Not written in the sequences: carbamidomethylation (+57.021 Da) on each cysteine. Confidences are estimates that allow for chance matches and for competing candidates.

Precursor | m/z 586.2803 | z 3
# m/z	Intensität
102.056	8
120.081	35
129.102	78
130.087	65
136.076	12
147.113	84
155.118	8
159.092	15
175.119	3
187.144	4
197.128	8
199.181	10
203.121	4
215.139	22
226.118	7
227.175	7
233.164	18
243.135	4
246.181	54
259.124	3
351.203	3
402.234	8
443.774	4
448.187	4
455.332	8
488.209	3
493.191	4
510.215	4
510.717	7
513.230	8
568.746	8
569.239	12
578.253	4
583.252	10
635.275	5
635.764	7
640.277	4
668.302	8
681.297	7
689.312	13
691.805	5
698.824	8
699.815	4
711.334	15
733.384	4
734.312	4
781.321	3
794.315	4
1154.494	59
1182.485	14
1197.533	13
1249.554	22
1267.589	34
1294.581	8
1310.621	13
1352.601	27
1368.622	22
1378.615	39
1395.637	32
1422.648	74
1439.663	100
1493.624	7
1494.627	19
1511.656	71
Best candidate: no peptide assigned
Precursor neutral mass: 1755.819 Da

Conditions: Conditions of this sample: material: cell pellet. Proteolytic enzyme: trypsin. Data were collected on Q Exactive.